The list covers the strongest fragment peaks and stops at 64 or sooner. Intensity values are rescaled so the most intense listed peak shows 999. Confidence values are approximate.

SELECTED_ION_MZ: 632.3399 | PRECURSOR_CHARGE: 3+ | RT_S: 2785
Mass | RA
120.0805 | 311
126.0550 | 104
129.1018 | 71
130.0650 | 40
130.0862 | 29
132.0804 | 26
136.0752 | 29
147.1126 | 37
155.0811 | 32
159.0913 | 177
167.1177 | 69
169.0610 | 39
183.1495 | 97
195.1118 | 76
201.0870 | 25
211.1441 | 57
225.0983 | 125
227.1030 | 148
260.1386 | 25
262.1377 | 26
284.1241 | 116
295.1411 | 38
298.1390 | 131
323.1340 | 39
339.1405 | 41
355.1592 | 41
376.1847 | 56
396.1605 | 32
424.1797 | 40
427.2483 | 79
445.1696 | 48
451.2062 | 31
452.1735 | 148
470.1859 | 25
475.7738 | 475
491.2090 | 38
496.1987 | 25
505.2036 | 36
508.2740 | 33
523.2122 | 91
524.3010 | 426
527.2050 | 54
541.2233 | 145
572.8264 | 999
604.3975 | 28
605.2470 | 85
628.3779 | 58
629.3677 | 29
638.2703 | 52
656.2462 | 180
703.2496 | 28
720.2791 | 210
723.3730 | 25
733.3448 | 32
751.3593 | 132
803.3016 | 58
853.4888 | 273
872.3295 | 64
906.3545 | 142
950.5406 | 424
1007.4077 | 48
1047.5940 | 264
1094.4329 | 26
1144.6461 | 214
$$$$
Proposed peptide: no confident match
Measured neutral mass: 1893.998 Da

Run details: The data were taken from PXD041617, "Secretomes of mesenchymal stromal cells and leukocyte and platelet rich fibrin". Taxonomy: Homo sapiens. The sample: material: L-PRF conditioned medium; extract: conditioned medium, 3 kDa ultrafiltration. The proteins underwent trypsin digestion. Peptides were fragmented with HCD and the spectra were recorded on LTQ Orbitrap Elite.